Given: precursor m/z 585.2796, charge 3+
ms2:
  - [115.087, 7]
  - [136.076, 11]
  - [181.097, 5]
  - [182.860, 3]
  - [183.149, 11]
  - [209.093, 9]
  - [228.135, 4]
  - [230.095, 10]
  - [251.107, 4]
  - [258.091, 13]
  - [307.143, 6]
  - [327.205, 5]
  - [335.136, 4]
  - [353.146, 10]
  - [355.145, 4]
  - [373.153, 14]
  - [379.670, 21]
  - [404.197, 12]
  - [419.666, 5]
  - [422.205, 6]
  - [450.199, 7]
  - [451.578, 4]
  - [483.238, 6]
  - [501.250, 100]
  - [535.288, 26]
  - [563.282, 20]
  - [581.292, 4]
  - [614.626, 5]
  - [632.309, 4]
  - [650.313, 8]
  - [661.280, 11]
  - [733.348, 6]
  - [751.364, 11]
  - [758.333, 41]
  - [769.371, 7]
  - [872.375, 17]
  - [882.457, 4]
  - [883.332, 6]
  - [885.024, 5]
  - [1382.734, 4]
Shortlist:
1. EPSGPISTINPC[Carbamidomethyl]PPC[Carbamidomethyl]K, 99%
Modifications: carbamidomethylation on C12 and carbamidomethylation on C15
Theoretical neutral mass: 1752.8175 Da
Backbone bonds with an ion: 8 of 15
Neutral mass: 1752.817 Da
Residues whose order the peaks leave open: E1-I6, S7-T8, C15-K16
Fragment ions: 209.093 -> b2-H2O; 228.135 -> int(IN); 230.095 -> int(PC[Carbamidomethyl]-CO); 258.091 -> int(PC[Carbamidomethyl]); 307.143 -> y2; 353.146 -> b4-H2O; 355.145 -> int(PC[Carbamidomethyl]P); 379.670 -> y6(2+); 404.197 -> y3; 450.199 -> b5-H2O; 483.238 -> y4-H2O; 501.250 -> y4; 563.282 -> b6-H2O; 581.292 -> b6; 650.313 -> b7-H2O; 661.280 -> y5; 751.364 -> b8-H2O; 758.333 -> y6; 769.371 -> b8; 872.375 -> y7; 882.457 -> b9

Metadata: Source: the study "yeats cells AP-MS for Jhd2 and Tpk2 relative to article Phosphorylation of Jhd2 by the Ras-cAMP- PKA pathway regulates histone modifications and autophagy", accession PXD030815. This sample is of Saccharomyces cerevisiae origin. The study asks how glucose availability, via the Ras-cAMP-PKA pathway, regulates histone H3K4 trimethylation through phosphorylation of the demethylase Jhd2 by the PKA subunit Tpk2. Affinity purification-mass spectrometry of tagged Jhd2 and Tpk2 from yeast was used to find interacting proteins and to map Jhd2 phosphorylation sites (S321, S340). Recorded for this sample: material: affinity-purified protein complexes from cell lysate; medium: YPD rich medium; time: grown to OD600 1.0; extract: anti-FLAG or IgG bead affinity purification, on-bead trypsin digest. The digesting enzyme was trypsin. The measurements used Q Exactive HF as the mass spectrometer and HCD for fragmentation.